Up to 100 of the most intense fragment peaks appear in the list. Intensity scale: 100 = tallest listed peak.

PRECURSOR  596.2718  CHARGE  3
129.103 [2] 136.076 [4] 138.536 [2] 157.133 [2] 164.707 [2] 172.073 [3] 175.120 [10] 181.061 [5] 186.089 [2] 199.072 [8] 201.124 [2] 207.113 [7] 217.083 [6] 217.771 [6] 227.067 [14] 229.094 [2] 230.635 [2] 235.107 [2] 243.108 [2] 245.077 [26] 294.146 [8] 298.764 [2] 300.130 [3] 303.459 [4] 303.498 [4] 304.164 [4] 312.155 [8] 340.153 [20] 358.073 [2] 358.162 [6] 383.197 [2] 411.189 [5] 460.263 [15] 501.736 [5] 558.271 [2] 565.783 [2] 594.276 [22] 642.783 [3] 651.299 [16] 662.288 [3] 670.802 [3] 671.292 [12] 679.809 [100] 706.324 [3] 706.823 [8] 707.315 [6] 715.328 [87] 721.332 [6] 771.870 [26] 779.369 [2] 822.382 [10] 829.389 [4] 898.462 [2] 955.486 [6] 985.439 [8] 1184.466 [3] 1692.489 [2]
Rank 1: EDLAGNGQYTYDRER (prob. 99%)
Chemical formula: C74H111N23O29
Bonds covered: 10 of 14
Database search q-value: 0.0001
Protein: Isoleucine--tRNA ligase, cytoplasmic (IleRS, Q8MSW0)
Protein positions: 683-697
Organism: Drosophila melanogaster
Peak identities:
- immonium Y, 136.076
- internal GN, 172.073
- y1, 175.120
- internal GQ, 186.089
- a2, 217.083
- b2-H2O, 227.067
- internal GNG, 229.094
- y3^2+, 230.635
- internal AGN, 243.108
- b2, 245.077
- internal NGQ, 300.130
- y2, 304.164
- b3-H2O, 340.153
- b3, 358.162
- b4-H2O, 411.189
- y3, 460.263
- y7^2+, 501.736
- y9^2+, 594.276
- y10-NH3^2+, 642.783
- y10^2+, 651.299
- y11-H2O^2+, 670.802
- y11-NH3^2+, 671.292
- y11^2+, 679.809
- y12-H2O^2+, 706.324
- y12^2+, 715.328
- y5-NH3, 721.332
- y13^2+, 771.870
- y6-NH3, 822.382
- y14^2+, 829.389
- y7-NH3, 985.439

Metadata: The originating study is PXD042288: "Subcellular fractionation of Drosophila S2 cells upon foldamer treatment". Sample: Drosophila melanogaster. The study examines how synthetic foldamers that mimic double-stranded DNA affect the chromatin-bound proteome, with a focus on interference with the origin recognition complex. Drosophila cells were grown with 10 µM foldamer or without foldamer for 48 h, then separated into subcellular fractions for proteomic comparison. The enzyme used for digestion was trypsin. The peptide ions were fragmented by HCD; the mass spectrometer was Q Exactive HF.